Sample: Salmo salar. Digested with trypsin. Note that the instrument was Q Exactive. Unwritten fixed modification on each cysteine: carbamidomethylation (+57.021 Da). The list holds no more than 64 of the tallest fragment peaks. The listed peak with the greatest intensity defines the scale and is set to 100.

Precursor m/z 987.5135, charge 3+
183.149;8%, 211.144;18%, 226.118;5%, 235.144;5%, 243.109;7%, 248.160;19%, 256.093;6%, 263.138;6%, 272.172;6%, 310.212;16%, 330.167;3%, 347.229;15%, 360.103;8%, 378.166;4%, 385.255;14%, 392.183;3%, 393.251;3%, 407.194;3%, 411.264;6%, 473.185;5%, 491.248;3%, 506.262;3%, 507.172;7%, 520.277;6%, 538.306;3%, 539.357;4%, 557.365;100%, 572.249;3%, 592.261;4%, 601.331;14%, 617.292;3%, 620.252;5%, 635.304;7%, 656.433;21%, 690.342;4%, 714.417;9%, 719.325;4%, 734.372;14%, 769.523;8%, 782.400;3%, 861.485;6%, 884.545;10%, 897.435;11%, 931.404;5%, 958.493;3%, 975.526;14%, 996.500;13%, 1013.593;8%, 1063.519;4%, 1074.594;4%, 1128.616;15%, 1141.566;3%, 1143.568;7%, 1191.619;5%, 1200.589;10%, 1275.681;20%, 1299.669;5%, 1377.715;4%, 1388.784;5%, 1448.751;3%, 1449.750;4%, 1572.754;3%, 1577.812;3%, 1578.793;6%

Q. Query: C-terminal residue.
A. Lysine, symbol K.

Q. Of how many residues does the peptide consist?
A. Residues: 26.

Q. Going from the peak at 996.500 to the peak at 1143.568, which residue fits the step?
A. Measured gap 147.068 versus residue mass 147.068: a match to phenylalanine (F).

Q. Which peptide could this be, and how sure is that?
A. DKYLDVYVFGVGSEIFDEDIVPLVTK (confidence 0.99)

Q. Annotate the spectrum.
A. internal PL-CO = 183.149, internal PL = 211.144, b2-H2O = 226.118, internal VY-CO = 235.144, y2 = 248.160, internal VY = 263.138, internal IVP = 310.212, internal SEI = 330.167, y3 = 347.229, internal DED = 360.103, internal DVY = 378.166, internal YLD = 392.183, b3 = 407.194, internal DEDI = 473.185, internal YLDV = 491.248, internal FDED = 507.172, b4 = 520.277, y5-H2O = 539.357, y5 = 557.365, b5-H2O = 617.292, b5 = 635.304, y6 = 656.433, b6 = 734.372, y7 = 769.523, y8 = 884.545, b7 = 897.435, b8 = 996.500, y9 = 1013.593, y10 = 1128.616, b9 = 1143.568, b10 = 1200.589, y11 = 1275.681, b11 = 1299.669, b14 = 1572.754

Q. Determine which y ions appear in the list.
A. y2, y3, y5, y6, y7, y8, y9, y10 and y11.

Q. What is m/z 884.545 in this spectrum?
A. The ion observed at m/z 884.545 is y8. It represents the last 8 residues (DIVPLVTK), charge 1+.

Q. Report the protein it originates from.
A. C3/C5 convertase (LOC106563698, A0A1S3L2E5), residues 412 to 437.